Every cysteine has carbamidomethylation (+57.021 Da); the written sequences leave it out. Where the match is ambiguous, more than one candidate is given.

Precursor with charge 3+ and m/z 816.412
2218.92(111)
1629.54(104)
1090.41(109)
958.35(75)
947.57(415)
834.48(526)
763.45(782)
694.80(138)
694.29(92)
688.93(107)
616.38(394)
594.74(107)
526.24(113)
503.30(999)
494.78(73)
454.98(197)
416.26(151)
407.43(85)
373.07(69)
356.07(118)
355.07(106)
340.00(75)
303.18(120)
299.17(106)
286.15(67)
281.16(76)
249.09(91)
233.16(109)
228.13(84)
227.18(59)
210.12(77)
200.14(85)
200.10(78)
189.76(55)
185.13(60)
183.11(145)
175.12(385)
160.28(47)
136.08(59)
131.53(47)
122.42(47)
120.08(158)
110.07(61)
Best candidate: TM[Oxidation]ADSSYTSEVQAILAFLSLQR, 90%
Chemical formula: C106H171N27O37S
Theoretical neutral mass: 2446.2050 Da
Protein: Fermitin family homolog 3 (FERMT3, Q86UX7)
Location: 460-481
Taxon: Homo sapiens
Neutral mass: 2446.214 Da
Residues the ladder does not order: T1-M2, A3-I14
Fragment matches: 120.08 = immonium F, 136.08 = immonium Y, 175.12 = y1, 185.13 = int AI, 200.10 = int QA, 200.14 = int VQ-CO, 227.18 = int IL, 228.13 = int VQ, 249.09 = b2, 286.15 = y2-NH3, 299.17 = int VQA, 303.18 = y2, 416.26 = y3, 503.30 = y4, 616.38 = y5, 763.45 = y6, 834.48 = y7, 947.57 = y8

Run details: The sample was obtained from Homo sapiens. The peptides result from digestion with trypsin. For these spectra the fragmentation method was HCD.